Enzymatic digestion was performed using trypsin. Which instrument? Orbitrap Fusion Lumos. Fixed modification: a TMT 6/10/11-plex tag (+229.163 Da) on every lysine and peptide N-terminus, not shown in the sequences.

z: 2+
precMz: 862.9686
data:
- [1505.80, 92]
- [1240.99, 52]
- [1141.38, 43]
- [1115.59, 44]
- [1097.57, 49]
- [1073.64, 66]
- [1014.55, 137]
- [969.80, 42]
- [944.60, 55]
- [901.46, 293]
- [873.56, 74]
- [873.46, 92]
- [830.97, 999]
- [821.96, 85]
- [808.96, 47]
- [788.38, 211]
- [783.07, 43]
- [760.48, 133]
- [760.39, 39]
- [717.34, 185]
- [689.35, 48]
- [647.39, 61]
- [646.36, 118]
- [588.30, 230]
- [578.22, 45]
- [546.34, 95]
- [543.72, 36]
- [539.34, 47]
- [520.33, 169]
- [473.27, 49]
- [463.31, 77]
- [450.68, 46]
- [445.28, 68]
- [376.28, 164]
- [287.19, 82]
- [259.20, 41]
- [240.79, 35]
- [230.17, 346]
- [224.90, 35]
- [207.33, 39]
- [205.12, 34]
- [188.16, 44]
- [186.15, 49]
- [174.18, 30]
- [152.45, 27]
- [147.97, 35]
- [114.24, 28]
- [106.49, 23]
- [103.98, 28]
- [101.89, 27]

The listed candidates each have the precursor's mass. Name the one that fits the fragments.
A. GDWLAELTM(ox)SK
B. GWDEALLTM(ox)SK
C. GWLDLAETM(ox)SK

B (GWDEALLTM(ox)SK). b and y ions with a match: 7 for A, 10 for B and 6 for C.

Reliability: almost certain, 99%
Identified fragments: y1+ (376.28) | y2+ (463.31) | b1+ (287.19) | b2+ (473.27) | b3+ (588.30) | b4+ (717.34) | b5+ (788.38) | b6+ (901.46) | b7+ (1014.55) | b8+ (1115.59) | y3-CH4SO+ (546.34) | y4-CH4SO+ (647.39) | y5-CH4SO+ (760.48) | y6-CH4SO+ (873.56) | y7-CH4SO+ (944.60) | y8-CH4SO+ (1073.64) | b8-H2O+ (1097.57) | a1+ (259.20) | a2+ (445.28) | a4+ (689.35) | a5+ (760.39) | a6+ (873.46) | prec-CH4SO++ (830.97) | intact tag (230.17)